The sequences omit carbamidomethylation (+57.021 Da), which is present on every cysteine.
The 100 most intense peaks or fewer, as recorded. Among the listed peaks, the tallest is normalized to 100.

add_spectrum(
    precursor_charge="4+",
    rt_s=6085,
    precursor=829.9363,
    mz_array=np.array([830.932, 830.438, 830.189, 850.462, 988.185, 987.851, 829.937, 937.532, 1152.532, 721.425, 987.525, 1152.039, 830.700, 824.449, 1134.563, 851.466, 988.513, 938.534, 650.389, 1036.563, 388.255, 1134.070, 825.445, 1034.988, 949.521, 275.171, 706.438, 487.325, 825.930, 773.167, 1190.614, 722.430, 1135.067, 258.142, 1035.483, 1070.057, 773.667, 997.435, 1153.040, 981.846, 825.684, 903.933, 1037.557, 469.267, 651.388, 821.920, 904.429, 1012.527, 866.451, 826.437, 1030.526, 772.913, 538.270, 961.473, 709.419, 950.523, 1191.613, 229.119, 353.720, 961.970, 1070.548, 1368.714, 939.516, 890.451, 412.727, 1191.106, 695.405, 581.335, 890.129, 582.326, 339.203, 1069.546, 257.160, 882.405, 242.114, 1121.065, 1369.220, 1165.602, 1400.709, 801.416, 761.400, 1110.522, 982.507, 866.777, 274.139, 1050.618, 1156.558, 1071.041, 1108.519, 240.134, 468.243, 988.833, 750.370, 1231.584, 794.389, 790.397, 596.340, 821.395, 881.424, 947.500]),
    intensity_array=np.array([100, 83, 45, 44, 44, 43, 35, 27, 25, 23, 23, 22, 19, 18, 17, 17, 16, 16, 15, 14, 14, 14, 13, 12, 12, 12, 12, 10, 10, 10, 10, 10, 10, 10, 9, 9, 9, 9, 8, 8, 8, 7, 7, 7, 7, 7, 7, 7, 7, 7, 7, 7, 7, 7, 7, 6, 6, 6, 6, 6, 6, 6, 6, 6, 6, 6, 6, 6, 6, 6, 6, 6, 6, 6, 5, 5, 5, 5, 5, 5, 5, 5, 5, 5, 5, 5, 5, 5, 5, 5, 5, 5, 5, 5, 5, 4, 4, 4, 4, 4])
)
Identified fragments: 229.119: b2 | 257.160: y2-H2O | 258.142: y2-NH3 | 275.171: y2 | 339.203: b3-H2O | 388.255: y3 | 412.727: b7 2+ | 468.243: int. PQLE | 469.267: b8 2+ | 487.325: y4 | 581.335: b10-H2O 2+ | 582.326: b5 | 650.389: y5 | 651.388: y5 13C | 695.405: b6 | 721.425: y6 | 722.430: y6 13C | 772.913: y26 4+ | 773.167: y26 4+ 13C | 824.449: b7 | 825.445: b7 13C | 825.684: prec-NH3 4+ | 825.930: prec-NH3 4+ 13C | 829.937: prec 4+ | 830.189: prec 4+ 13C | 830.438: prec 4+ 13C2 | 850.462: y7 | 851.466: y7 13C | 937.532: b8 | 938.534: b8 13C | 947.500: y16 2+ | 949.521: y8 | 950.523: y8 13C | 987.525: y25 3+ | 987.851: y25 3+ 13C | 988.185: y25 3+ 13C2 | 988.513: y25 3+ 13C3 | 1036.563: y9 | 1050.618: b9 | 1069.546: y18 2+ | 1070.057: y18 2+ 13C | 1134.070: y19 2+ | 1134.563: y19 2+ 13C | 1135.067: y19 2+ 13C2 | 1165.602: y10 | 1190.614: y20 2+ | 1191.106: y20 2+ 13C | 1191.613: y20 2+ 13C2
Interpretation: DIKPQLELIEDEEKLKETESVEAYVIQK
Match confidence: very high
Chemical formula: C147H242N34O52
Monoisotopic mass: 3315.7337 Da
Intensity explained: 62%
Bond coverage: 18 of 27
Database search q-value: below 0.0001
Precursor neutral mass: 3315.716 Da
Order taken from the database: D1-I2, P4-Q5, D11-E12, E13-T18, Q27-K28

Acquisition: The origin of the sample is Cricetulus griseus. Experimental condition: strain: CHO-K1 (monoclonal antibody producing); material: cells; medium: SFM-II; treatment: 37 °C (no shift). Enzymatic digestion was performed using trypsin. Peptides were fragmented with HCD and the spectra were recorded on Orbitrap Eclipse.